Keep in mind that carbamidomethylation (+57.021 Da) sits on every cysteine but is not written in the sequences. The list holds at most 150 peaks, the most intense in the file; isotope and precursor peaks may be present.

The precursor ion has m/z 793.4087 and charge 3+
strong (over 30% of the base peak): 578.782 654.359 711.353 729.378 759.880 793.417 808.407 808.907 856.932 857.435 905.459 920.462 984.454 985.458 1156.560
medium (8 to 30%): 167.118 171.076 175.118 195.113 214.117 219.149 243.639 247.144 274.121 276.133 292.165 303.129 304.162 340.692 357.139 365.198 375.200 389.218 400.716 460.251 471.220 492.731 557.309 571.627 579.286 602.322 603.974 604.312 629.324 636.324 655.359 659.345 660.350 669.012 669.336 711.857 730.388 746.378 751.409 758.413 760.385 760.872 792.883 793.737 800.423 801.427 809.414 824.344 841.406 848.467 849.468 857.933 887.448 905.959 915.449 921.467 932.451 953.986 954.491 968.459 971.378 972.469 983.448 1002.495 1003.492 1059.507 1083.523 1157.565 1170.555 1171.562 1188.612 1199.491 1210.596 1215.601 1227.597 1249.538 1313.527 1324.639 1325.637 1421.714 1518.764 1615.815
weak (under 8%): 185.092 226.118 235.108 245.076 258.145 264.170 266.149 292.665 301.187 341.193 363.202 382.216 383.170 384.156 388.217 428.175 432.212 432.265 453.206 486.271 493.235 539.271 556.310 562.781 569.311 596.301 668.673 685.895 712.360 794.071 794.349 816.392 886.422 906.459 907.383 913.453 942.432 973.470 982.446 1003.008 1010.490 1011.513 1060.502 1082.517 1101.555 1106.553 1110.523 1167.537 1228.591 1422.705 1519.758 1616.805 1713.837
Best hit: VFQPPPPPPPPAPSGDAPAEKER [0.99]
Chemical formula: C109H164N28O32
Theoretical neutral mass: 2377.2066 Da
Error: -1.0 ppm
Share of listed intensity explained: 54%
Taxon: Macaca mulatta
Measured neutral mass: 2377.204 Da
Fragment annotation: 808.407 y16(2+), 578.782 y11(2+), 808.907 y16(2+) 13C, 856.932 y17(2+), 1156.560 y11, 729.378 y6, 711.353 y14(2+), 905.459 y18(2+), 759.880 y15(2+), 857.435 y17(2+) 13C, 292.165 int. PPP, 800.423 y7, 905.959 y18(2+) 13C, 760.385 y22(3+), 219.149 a2, 375.200 b3, 579.286 y11(2+) 13C, 460.251 int. PPPPA, 1157.565 y11 13C, 247.144 b2, 195.113 int. PP, 1059.507 y10, 357.139 int. PSGD, 175.118 y1, 389.218 int. PPPP, 809.414 y16(2+) 13C2, 954.491 y19(2+) 13C, 365.198 y6(2+), 1324.639 y13, 276.133 int. FQ, 400.716 y7(2+), 953.986 y19(2+), 1421.714 y14, 730.388 y6 13C, 1518.764 y15, 857.933 y17(2+) 13C2, 711.857 y14(2+) 13C, 557.309 int. PPPPPA, 972.469 y9, 1615.815 y16, 746.378 b7-NH3, 669.012 y20(3+) 13C, 304.162 y2, 167.118 int. PP-CO, 801.427 y7 13C, 1227.597 y12, 1325.637 y13 13C, 915.449 y8, 1060.502 y10 13C, 226.118 int. QP, 266.149 int. PPA, 185.092 int. PS, 973.470 y9 13C, 712.360 y14(2+) 13C2, 428.175 int. PSGDA, 363.202 int. PPPA, 1519.758 y15 13C, 1422.705 y14 13C, 906.459 y18(2+) 13C2, 668.673 y20(3+), 1616.805 y16 13C, 486.271 int. PPPPP, 1228.591 y12 13C, 258.145 int. EK, 569.311 b5

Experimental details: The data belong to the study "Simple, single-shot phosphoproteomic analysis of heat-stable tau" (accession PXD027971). The study covers Macaca mulatta and Rattus norvegicus. Sample conditions: material: dorsolateral prefrontal cortex; time: 19.5 years of age; age group: aged, low tau phosphorylation; extract: heat-stable fraction, total lysate (unenriched). Protease used: trypsin. MS instrument: Q Exactive.